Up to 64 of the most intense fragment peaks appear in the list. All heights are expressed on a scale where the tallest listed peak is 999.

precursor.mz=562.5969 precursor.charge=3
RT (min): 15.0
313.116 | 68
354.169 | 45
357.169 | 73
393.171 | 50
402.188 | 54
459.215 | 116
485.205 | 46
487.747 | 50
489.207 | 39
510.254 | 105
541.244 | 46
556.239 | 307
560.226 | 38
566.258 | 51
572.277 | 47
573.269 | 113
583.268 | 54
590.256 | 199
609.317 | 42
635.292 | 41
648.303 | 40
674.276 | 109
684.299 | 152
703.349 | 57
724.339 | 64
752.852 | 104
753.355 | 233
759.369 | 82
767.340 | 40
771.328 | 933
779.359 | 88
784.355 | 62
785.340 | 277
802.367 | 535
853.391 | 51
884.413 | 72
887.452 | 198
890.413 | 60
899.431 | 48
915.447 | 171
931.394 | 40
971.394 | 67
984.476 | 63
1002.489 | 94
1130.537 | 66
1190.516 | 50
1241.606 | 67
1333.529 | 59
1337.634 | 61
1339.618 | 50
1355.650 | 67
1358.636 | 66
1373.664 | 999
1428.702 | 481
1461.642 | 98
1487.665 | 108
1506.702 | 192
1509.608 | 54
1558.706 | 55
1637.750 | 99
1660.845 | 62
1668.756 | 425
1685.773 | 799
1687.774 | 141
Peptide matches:
#1 KWKDEDISQKDMY	99%
PTMs: none; Molecular formula: C74H112N18O25S; Theoretical neutral mass: 1684.7767 Da; Share of listed intensity explained: 58%; Cleavages seen: 6 of 12; From protein: Holocytochrome c-type synthase (HCCS, P53701); Species: Homo sapiens
Fragment matches: 1373.664 b11 | 771.328 y6 | 1685.773 p | 802.367 b6 | 556.239 y4 | 785.340 b6-NH3 | 887.452 a7 | 915.447 b7 | 684.299 y5 | 459.215 SQKD internal | 1487.665 b12-NH3 | 752.852 b12²⁺ | 1002.489 b8 | 884.413 y7 | 313.116 y2 | 1241.606 b10-NH3 | 1355.650 b11-H2O | 1130.537 b9 | 984.476 b8-H2O | 784.355 b6-H2O | 393.171 b6-NH3²⁺

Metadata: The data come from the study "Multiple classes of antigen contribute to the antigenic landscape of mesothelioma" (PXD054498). The sample derives from Homo sapiens. Conditions of this sample: material: pleural effusion cells; clinical group: epithelioid malignant pleural mesothelioma; extract: HLA class I peptides (W6/32 immunoprecipitation). No protease was added before measurement. Mass spectrometer used: Bruker Daltonics timsTOF series.